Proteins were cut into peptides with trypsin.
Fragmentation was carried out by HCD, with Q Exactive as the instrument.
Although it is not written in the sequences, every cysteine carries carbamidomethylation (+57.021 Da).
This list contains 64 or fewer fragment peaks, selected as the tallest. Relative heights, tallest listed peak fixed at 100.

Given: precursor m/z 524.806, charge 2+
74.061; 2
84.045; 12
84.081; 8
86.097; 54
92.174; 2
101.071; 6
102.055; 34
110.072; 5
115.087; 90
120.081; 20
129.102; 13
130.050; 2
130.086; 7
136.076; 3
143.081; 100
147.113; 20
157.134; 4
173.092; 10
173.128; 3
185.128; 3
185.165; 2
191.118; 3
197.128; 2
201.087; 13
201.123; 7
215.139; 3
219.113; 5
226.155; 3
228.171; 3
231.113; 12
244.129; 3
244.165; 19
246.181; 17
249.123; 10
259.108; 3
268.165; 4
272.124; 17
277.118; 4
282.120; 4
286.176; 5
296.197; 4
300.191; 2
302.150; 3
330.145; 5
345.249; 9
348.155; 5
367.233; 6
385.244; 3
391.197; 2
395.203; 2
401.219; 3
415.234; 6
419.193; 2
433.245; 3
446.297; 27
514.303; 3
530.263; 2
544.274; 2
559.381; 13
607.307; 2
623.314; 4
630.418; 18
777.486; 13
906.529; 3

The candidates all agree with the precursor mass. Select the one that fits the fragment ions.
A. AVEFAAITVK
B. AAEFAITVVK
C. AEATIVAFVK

B = AAEFAITVVK. The matched b and y ions number 2 for A, 11 for B and 5 for C.

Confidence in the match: firm, 99%
Annotation: 147.113 = y(1), 246.181 = y(2), 345.249 = y(3), 446.297 = y(4), 559.381 = y(5), 630.418 = y(6), 777.486 = y(7), 906.529 = y(8), 143.081 = b(2), 272.124 = b(3), 419.193 = b(4), 129.102 = y(1)-H2O, 130.086 = y(1)-NH3, 228.171 = y(2)-H2O, 115.087 = a(2), 244.129 = a(3), 391.197 = a(4), 157.134 = internal AI-CO, 173.092 = internal AE-CO, 173.128 = internal TV-CO, 185.128 = internal AI, 191.118 = internal FA-CO, 197.128 = internal IT-H2O, 201.087 = internal AE, 201.123 = internal TV, 215.139 = internal IT, 219.113 = internal FA, 249.123 = internal EF-CO, 259.108 = internal EF-H2O, 268.165 = internal AIT-H2O, 277.118 = internal EF, 286.176 = internal AIT, 300.191 = internal TVV, 330.145 = internal AEF-H2O, 348.155 = internal AEF, 385.244 = internal AITV, 433.245 = internal FAIT, 74.061 = immonium T, 84.045 = immonium E-H2O, 84.081 = immonium K-NH3, 86.097 = immonium L/I, 102.055 = immonium E, 120.081 = immonium F
Apparently also in the isolation window: SGHIEVIQVTFDPK (3+), giving 244.165 = y(2), 282.120 = b(3), 395.203 = b(4), 607.307 = y(5), 623.314 = b(6)